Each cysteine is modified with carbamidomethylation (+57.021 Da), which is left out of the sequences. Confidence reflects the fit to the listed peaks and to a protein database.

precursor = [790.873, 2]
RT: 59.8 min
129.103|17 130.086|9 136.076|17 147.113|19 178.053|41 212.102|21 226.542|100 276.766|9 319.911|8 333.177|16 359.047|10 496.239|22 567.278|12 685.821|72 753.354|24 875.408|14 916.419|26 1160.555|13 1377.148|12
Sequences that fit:
#1 [Gln->pyro-Glu]-QVPNDKYWAYGEK | almost certain
Modified residues: cyclisation to pyroglutamate on the N-terminus | Theoretical neutral mass: 1579.7307 Da | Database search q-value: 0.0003 | Protein's organism: Fervidobacterium changbaicum | Residues whose order the peaks leave open: Q1-V2, P3-K6, G11-E12
What each peak is:
| m/z | ion |
|---|---|
| 685.821 | y11 2+ |
| 916.419 | y7 |
| 753.354 | y6 |
| 496.239 | y4 |
| 212.102 | internal PN |
| 147.113 | y1 |
| 136.076 | imm(Y) |
| 129.103 | y1-H2O |
| 333.177 | y3 |
| 567.278 | y5 |
| 130.086 | y1-NH3 |

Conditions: The biological material was derived from Fervidobacterium changbaicum. Conditions of this sample: strain: CBS-1; genome: CP026721. Peptides were produced with trypsin as the protease. MS/MS acquired on Orbitrap Exploris 480.